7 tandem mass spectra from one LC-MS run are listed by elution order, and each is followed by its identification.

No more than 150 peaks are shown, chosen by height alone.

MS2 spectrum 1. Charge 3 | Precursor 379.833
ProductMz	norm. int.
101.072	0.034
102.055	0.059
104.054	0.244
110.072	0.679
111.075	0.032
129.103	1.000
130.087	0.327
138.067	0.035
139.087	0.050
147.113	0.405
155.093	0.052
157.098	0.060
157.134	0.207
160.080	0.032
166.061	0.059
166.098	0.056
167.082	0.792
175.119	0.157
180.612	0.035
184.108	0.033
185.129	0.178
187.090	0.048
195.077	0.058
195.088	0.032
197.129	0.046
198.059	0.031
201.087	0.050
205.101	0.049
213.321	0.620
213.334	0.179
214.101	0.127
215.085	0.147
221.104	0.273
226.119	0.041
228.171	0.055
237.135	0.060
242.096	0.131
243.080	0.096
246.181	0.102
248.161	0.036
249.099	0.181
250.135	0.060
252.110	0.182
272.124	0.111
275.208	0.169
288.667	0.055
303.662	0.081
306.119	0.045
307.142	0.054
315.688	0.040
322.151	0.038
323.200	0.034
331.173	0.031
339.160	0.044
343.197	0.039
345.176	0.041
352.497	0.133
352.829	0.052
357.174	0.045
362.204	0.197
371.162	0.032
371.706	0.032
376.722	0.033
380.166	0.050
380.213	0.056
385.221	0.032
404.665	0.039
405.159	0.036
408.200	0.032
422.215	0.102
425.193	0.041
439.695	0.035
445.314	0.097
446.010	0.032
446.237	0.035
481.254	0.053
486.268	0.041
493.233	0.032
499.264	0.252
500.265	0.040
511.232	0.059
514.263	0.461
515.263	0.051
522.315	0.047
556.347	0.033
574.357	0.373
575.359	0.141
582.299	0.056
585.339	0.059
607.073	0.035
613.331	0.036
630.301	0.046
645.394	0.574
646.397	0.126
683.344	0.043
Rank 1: QMM[Oxidation]TMHNTK
Certainty: strong
Other contenders: QMMTM[Oxidation]HNTK [very weak]
Positional isomers that this scan does not fully resolve.
Molecular formula: C44H76N14O15S3; Theoretical neutral mass: 1136.4777 Da; Share of listed intensity explained: 33%; Precursor neutral mass: 1136.477 Da; Stretches of unproven order: Q1-M2, M3-T4
Marked peaks for the leading candidate:
  101.072 a1
  104.054 immonium M
  110.072 immonium H
  111.075 immonium H 13C
  129.103 y1-18
  130.087 y1-17
  147.113 y1
  242.096 b2-18
  243.080 b2-17
  248.161 y2
  250.135 y4^2
  307.142 y5-17^2
  345.176 y3-17
  357.174 y6-18^2
  362.204 y3
  439.695 y7^2
  481.254 y4-18
  499.264 y4
  500.265 y4 13C
  630.301 y5

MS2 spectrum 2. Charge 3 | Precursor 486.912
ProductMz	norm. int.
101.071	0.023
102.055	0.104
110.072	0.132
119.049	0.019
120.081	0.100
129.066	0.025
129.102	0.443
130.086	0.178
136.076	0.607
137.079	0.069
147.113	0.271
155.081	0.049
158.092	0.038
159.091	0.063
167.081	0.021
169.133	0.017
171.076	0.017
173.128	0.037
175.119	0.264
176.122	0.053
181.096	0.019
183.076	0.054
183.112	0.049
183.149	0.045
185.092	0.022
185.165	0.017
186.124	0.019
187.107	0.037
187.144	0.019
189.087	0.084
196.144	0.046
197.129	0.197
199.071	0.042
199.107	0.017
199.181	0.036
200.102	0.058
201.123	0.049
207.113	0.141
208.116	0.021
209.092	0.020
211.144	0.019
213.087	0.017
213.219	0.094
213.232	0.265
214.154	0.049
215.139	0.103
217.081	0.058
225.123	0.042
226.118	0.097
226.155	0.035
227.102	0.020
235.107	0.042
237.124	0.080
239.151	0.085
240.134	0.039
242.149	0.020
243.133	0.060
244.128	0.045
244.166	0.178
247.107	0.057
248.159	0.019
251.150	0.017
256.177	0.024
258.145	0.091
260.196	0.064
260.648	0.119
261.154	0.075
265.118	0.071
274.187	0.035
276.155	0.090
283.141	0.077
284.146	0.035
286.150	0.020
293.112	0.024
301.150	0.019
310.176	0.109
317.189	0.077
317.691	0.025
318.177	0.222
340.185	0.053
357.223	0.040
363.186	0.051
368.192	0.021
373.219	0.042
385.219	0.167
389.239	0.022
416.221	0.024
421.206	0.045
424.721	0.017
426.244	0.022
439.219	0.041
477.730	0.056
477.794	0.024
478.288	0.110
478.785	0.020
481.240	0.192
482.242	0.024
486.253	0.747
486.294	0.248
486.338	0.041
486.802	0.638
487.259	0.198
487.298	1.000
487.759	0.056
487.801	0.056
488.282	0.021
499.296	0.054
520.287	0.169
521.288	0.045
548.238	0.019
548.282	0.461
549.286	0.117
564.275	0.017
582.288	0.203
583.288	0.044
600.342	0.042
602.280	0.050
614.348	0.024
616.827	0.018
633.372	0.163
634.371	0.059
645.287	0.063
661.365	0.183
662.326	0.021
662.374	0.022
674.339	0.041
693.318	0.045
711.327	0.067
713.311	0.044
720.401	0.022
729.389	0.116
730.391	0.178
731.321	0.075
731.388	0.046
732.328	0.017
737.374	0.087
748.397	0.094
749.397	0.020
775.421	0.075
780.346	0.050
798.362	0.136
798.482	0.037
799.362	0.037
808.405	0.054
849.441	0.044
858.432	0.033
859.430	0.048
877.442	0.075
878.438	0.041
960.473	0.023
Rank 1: VREYLSETYGNK
Certainty: very strong
Other contenders: none found
Molecular formula: C64H99N17O22; Theoretical neutral mass: 1457.7151 Da; Share of listed intensity explained: 39%; Precursor neutral mass: 1457.714 Da; Stretches of unproven order: V1-R2
Marked peaks:
  102.055 immonium E
  120.081 b2-17^2
  129.102 y1-18
  130.086 y1-17
  136.076 immonium Y
  137.079 immonium Y 13C
  147.113 y1
  239.151 b2-17
  244.128 y2-17
  256.177 b2
  261.154 y2
  301.150 y3-17
  318.177 y3
  357.223 a3
  368.192 b3-17
  385.219 b3
  439.219 b7^2
  481.240 y4
  482.242 y4 13C
  520.287 a4
  521.288 a4 13C
  548.282 b4
  549.286 b4 13C
  564.275 y5-18
  582.288 y5
  583.288 y5 13C
  602.280 y10^2
  633.372 a5
  634.371 a5 13C
  661.365 b5
  662.374 b5 13C
  693.318 y6-18
  711.327 y6
  720.401 a6
  730.391 b6-18
  731.388 b6-18 13C
  748.397 b6
  749.397 b6 13C
  780.346 y7-18
  798.362 y7
  799.362 y7 13C
  849.441 a7
  859.430 b7-18
  877.442 b7
  878.438 b7 13C
  960.473 b8-18

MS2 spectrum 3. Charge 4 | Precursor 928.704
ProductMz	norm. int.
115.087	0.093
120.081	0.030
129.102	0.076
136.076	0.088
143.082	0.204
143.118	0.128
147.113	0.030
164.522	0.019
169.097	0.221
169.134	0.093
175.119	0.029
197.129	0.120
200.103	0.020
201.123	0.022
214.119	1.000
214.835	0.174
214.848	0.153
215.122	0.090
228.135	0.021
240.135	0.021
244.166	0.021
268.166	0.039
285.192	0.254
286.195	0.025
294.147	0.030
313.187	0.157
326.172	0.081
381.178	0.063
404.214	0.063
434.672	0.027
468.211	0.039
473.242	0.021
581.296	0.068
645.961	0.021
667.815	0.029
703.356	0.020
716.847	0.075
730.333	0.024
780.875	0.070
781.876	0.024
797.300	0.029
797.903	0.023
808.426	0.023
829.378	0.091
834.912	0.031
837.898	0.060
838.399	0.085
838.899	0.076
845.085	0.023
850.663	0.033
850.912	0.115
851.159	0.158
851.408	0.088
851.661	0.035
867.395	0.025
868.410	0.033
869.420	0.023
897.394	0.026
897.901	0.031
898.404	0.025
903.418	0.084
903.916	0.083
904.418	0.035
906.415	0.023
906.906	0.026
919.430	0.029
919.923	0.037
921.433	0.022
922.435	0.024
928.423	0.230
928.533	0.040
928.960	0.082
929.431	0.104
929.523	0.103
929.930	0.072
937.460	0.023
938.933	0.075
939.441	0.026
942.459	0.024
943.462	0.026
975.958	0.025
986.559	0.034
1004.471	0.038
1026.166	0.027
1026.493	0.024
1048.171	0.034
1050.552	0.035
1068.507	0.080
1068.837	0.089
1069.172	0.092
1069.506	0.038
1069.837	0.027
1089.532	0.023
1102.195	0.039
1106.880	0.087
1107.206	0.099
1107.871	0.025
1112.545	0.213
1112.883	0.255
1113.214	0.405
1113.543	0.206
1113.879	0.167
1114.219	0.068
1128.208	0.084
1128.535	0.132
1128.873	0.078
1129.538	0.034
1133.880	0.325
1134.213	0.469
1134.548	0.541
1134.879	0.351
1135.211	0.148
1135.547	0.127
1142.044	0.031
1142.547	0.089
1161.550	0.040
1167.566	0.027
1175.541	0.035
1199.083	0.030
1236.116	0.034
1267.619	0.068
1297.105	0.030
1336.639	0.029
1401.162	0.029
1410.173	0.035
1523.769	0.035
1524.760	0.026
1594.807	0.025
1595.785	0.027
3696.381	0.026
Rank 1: AAAVPVEFQEHHLSEVQNMASEEKLEQVLSSM[Oxidation]K
Certainty: very strong
Other contenders: none found
Molecular formula: C159H255N43O55S2; Theoretical neutral mass: 3710.7920 Da; Share of listed intensity explained: 42%; Precursor neutral mass: 3710.787 Da; Stretches of unproven order: P5-V6, E7-H11, H12-L13, S14-M19, S21-K24, Q27-V28
Marked peaks:
  115.087 a2
  120.081 immonium F
  129.102 y1-18
  143.082 b2
  147.113 y1
  214.119 b3
  215.122 b3 13C
  268.166 AVP internal
  285.192 a4
  286.195 a4 13C
  294.147 y2
  313.187 b4
  326.172 PVE internal
  381.178 y3
  404.214 y4-64
  468.211 y4
  473.242 PVEF internal
  581.296 y5
  797.903 y14^2
  808.426 y7
  845.085 y22^3
  937.460 y8
  975.958 y17-17^2
  1050.552 y9
  1068.507 y27^3
  1068.837 y27^3 13C
  1069.172 y27^3 13C2
  1069.506 y27^3 13C3
  1089.532 y19-18^2
  1133.880 y29^3
  1134.213 y29^3 13C
  1134.548 y29^3 13C2
  1134.879 y29^3 13C3
  1142.044 y20^2
  1523.769 y13
  1524.760 y13 13C
  1594.807 y14

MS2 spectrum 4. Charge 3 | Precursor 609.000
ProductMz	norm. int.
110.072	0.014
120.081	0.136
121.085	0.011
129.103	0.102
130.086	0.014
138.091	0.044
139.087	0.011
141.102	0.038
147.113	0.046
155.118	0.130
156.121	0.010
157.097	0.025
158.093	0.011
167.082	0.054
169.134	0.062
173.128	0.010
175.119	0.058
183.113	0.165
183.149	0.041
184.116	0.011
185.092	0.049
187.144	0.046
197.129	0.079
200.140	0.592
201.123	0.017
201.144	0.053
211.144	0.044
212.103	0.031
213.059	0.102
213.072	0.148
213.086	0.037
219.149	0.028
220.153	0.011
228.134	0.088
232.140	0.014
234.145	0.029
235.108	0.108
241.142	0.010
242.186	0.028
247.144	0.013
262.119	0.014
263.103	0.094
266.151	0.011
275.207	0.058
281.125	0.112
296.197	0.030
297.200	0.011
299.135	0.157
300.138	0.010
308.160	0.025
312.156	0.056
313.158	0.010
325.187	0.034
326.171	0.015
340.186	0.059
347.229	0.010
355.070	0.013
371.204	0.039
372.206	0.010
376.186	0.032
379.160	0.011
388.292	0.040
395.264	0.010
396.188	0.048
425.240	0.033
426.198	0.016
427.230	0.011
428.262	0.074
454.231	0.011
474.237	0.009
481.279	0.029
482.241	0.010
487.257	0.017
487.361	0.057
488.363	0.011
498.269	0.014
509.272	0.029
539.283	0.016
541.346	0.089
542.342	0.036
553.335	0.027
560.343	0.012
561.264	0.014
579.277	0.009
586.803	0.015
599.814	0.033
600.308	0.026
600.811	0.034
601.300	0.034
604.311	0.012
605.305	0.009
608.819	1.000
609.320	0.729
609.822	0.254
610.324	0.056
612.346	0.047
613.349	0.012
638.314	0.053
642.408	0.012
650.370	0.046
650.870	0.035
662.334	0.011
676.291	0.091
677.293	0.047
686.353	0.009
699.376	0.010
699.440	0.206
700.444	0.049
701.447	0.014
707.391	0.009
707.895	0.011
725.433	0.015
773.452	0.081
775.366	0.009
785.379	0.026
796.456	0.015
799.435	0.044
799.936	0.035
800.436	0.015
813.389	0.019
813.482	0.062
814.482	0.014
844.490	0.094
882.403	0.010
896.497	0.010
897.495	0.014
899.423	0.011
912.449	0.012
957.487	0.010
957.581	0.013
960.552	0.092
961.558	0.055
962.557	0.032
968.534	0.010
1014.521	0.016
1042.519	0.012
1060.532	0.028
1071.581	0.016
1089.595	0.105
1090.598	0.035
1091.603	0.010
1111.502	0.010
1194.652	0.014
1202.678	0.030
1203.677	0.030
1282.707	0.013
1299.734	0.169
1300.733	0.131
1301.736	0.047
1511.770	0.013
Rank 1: NLPSNPLEFNPDVLKK
Certainty: very strong
Other contenders: none found
Molecular formula: C83H133N21O25; Theoretical neutral mass: 1823.9781 Da; Share of listed intensity explained: 40%; Precursor neutral mass: 1823.978 Da; Stretches of unproven order: N1-L2, P11-D12
Marked peaks:
  120.081 immonium F
  121.085 immonium F 13C
  129.103 y1-18
  130.086 y1-17
  147.113 y1
  200.140 a2
  201.144 a2 13C
  228.134 b2
  275.207 y2
  281.125 PSN-18 internal
  299.135 PSN internal
  300.138 PSN internal 13C
  308.160 b3-17
  312.156 PDV internal
  313.158 PDV internal 13C
  325.187 b3
  340.186 PLE internal
  388.292 y3
  396.188 PSNP internal
  425.240 PDVL internal
  426.198 NPDV internal
  454.231 NPLE internal
  487.257 PLEF internal
  487.361 y4
  488.363 y4 13C
  509.272 PSNPL internal
  553.335 PDVLK internal
  601.300 PLEFN internal
  605.305 b6-18
  638.314 PSNPLE internal
  650.370 y11^2
  650.870 y11^2 13C
  699.440 y6
  700.444 y6 13C
  701.447 y6 13C2
  707.391 y12^2
  707.895 y12^2 13C
  796.456 y7-17
  799.435 y14^2
  799.936 y14^2 13C
  800.436 y14^2 13C2
  813.482 y7
  814.482 y7 13C
  960.552 y8
  961.558 y8 13C
  962.557 y8 13C2
  1071.581 y9-18
  1089.595 y9
  1090.598 y9 13C
  1091.603 y9 13C2
  1202.678 y10
  1203.677 y10 13C
  1282.707 y11-17
  1299.734 y11
  1300.733 y11 13C
  1301.736 y11 13C2

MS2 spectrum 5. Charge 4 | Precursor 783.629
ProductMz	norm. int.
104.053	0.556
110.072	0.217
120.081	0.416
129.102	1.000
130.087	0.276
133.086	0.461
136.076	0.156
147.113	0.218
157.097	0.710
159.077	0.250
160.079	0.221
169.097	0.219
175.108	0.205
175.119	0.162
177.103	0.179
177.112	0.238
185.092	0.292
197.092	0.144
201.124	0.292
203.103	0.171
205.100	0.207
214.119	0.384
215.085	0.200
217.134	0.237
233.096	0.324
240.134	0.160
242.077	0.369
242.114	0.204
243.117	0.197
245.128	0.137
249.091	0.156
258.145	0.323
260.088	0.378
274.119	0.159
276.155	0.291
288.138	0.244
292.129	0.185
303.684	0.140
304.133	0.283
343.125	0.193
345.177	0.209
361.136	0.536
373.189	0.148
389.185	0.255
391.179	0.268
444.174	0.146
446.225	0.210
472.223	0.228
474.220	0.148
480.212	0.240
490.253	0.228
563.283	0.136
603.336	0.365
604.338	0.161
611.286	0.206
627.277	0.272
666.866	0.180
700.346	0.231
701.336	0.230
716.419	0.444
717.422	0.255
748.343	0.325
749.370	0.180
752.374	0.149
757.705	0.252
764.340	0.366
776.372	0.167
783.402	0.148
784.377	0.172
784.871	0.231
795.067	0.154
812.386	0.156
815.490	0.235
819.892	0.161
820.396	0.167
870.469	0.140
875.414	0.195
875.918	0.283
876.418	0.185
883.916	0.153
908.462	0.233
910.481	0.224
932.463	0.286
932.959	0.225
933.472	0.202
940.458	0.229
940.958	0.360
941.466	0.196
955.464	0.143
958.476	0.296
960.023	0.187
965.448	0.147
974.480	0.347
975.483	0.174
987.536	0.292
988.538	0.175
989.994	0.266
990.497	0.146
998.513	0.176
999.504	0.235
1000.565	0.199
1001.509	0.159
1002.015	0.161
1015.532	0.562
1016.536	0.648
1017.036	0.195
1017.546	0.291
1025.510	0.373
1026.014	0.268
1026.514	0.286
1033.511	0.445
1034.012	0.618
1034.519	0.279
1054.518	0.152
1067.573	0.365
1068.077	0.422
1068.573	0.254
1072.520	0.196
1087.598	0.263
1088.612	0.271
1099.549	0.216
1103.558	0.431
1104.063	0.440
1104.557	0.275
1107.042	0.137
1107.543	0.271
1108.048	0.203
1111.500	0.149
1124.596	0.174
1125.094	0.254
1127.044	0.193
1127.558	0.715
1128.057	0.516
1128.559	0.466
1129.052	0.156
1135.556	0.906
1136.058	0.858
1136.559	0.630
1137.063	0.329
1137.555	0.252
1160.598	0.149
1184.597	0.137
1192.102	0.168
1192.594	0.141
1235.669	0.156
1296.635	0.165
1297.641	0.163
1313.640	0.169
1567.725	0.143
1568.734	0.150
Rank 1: GVMTTGSDIGFSVIQAHDVQNPLHFGEM[Oxidation]K
Certainty: very strong
Other contenders: none found
Molecular formula: C136H211N37O44S2; Theoretical neutral mass: 3130.4852 Da; Share of listed intensity explained: 42%; Precursor neutral mass: 3130.487 Da; Stretches of unproven order: G1-V2, T5-D8, H17-N21, P22-L23, G26-M28
Marked peaks:
  104.053 immonium M
  110.072 immonium H
  120.081 immonium F
  129.102 a2
  130.087 y1-17
  147.113 y1
  157.097 b2
  242.077 GSD-18 internal
  260.088 GSD internal
  274.119 GFS-18 internal
  288.138 b3
  292.129 GFS internal
  361.136 TGSD internal
  389.185 b4
  472.223 b5-18
  480.212 y4
  563.283 y5-64
  627.277 y5
  700.346 y6-64
  764.340 y6
  795.067 y21^3
  819.892 y14^2
  820.396 y14^2 13C
  883.916 y15^2
  908.462 y16-64^2
  910.481 y8-64
  940.458 y16^2
  940.958 y16^2 13C
  941.466 y16^2 13C2
  974.480 y8
  975.483 y8 13C
  989.994 y17^2
  990.497 y17^2 13C
  1001.509 y18-64^2
  1002.015 y18-64^2 13C
  1033.511 y18^2
  1034.012 y18^2 13C
  1034.519 y18^2 13C2
  1103.558 y20-64^2
  1104.063 y20-64^2 13C
  1104.557 y20-64^2 13C2
  1107.042 y19^2
  1107.543 y19^2 13C
  1108.048 y19^2 13C2
  1127.044 y20-17^2
  1135.556 y20^2
  1136.058 y20^2 13C
  1136.559 y20^2 13C2
  1137.063 y20^2 13C3
  1192.102 y21^2
  1192.594 y21^2 13C
  1567.725 y13
  1568.734 y13 13C

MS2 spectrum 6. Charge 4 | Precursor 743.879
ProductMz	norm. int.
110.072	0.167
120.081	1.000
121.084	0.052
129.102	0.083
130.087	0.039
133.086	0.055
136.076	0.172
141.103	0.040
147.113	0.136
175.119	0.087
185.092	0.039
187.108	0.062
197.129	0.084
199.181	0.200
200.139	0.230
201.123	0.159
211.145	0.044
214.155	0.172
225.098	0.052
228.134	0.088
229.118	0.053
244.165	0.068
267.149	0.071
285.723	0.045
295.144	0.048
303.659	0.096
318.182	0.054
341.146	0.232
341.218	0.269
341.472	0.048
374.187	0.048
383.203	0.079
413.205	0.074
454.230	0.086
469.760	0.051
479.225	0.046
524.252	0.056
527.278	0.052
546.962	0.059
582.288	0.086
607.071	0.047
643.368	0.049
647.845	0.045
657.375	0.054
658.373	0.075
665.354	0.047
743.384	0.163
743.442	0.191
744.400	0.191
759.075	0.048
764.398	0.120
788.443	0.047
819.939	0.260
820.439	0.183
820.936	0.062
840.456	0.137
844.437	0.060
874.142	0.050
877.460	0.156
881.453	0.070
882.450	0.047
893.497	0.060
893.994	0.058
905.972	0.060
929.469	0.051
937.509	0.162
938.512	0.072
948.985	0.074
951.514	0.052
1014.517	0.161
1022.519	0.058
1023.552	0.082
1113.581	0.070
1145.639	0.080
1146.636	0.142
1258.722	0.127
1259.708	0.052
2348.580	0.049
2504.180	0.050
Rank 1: QLPDQISFFSGNPSVEIVHGIM[Oxidation]HLYK
Certainty: strong
Other contenders: none found
Molecular formula: C136H206N34O39S; Theoretical neutral mass: 2971.4902 Da; Share of listed intensity explained: 49%; Precursor neutral mass: 2971.487 Da; Stretches of unproven order: Q1-D4, I6-F8, S10-N12, P13-I17, G20-Y25
Marked peaks:
  110.072 immonium H
  120.081 immonium F
  121.084 immonium F 13C
  129.102 y1-18
  130.087 y1-17
  136.076 immonium Y
  147.113 y1
  185.092 PS internal
  187.108 SV internal
  201.123 IS internal
  211.145 LP internal
  214.155 a2
  229.118 VE internal
  267.149 FF-28 internal
  295.144 FF internal
  341.146 PDQ internal
  413.205 PSVE internal
  454.230 b4
  546.962 y14^3
  582.288 b5
  764.398 b7-18
  819.939 y14^2
  820.439 y14^2 13C
  820.936 y14^2 13C2
  877.460 y7
  929.469 b8
  948.985 y17^2
  1014.517 y8
  1022.519 y18^2
  1113.581 y9

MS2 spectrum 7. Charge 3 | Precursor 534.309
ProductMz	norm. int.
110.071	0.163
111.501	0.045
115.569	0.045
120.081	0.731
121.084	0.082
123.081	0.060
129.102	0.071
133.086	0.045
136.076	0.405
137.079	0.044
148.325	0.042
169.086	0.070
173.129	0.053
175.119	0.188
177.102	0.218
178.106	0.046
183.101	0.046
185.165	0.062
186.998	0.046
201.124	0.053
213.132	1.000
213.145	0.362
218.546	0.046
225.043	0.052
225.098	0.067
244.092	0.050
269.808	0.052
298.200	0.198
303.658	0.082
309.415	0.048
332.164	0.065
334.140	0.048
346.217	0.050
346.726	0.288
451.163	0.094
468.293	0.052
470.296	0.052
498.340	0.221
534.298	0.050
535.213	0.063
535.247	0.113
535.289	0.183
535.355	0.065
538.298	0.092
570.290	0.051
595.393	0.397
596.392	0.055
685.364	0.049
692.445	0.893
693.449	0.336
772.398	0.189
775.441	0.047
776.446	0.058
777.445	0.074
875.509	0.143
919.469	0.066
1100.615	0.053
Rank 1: AM[Oxidation]LLTSYLPPPLLR
Certainty: strong
Other contenders: none found
Molecular formula: C75H125N17O19S; Theoretical neutral mass: 1599.9058 Da; Share of listed intensity explained: 37%; Precursor neutral mass: 1599.905 Da; Stretches of unproven order: A1-L3, L4-L8, P11-L13
Marked peaks:
  136.076 immonium Y
  137.079 immonium Y 13C
  175.119 y1
  298.200 y5^2
  332.164 b3
  346.726 y6^2
  498.340 y4
  595.393 y5
  596.392 y5 13C
  692.445 y6
  693.449 y6 13C
Probable co-eluting peptide: LVDQNIFSFYLSR/3 at m/z 534.62, with y4 538.298, b5 570.290, y5 685.364, y6 772.398, y7 919.469

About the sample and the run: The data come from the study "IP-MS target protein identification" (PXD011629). The sample: material: SDS-PAGE gel band of immunoprecipitate; treatment: immunoprecipitation with monoclonal antibody; extract: antibody pull-down, in-gel digest. The peptides come from proteins digested with trypsin. Fragmentation used: HCD.